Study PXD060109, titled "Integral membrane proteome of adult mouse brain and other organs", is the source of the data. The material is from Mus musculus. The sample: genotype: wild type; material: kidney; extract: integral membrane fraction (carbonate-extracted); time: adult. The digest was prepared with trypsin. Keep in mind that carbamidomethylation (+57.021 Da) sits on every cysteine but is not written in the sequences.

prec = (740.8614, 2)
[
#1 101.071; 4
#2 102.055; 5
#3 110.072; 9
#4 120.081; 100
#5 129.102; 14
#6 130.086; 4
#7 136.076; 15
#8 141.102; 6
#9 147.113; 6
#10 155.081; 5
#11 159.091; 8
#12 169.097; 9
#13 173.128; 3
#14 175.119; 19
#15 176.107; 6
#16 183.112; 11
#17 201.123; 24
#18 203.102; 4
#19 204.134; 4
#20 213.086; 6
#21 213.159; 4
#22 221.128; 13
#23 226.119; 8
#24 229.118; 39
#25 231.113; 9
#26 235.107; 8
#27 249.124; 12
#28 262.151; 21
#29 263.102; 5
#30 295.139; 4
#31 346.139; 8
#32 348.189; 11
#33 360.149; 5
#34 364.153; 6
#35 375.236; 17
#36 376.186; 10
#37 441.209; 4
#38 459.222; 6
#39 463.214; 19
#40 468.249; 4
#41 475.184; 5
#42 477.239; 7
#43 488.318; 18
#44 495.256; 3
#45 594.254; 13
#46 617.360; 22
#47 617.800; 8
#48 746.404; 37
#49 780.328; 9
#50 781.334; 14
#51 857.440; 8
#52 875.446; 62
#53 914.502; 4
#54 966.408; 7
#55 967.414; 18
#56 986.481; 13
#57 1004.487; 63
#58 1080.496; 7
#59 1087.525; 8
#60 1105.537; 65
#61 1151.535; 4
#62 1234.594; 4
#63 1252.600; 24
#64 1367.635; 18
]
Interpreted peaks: 175.119 = y1; 262.151 = y2; 375.236 = y3; 488.318 = y4; 617.360 = y5; 746.404 = y6; 875.446 = y7; 1004.487 = y8; 1105.537 = y9; 1252.600 = y10; 1367.635 = y11; 229.118 = b2; 376.186 = b3; 477.239 = b4; 857.440 = y7-18; 986.481 = y8-18; 1087.525 = y9-18; 1234.594 = y10-18; 617.800 = y10-18^2; 459.222 = b4-18; 201.123 = a2; 348.189 = a3; 221.128 = internal-FT-28; 231.113 = internal-FT-18; 235.107 = internal-DF-28; 249.124 = internal-FT; 263.102 = internal-DF; 102.055 = imm(E); 120.081 = imm(F)
Shortlist:
1) LDFTEEEELLSR: 0.99
Modified residues: none
Elemental formula: C64H101N15O25
Precursor mass error: -0.7 ppm
Bonds covered: 11 of 11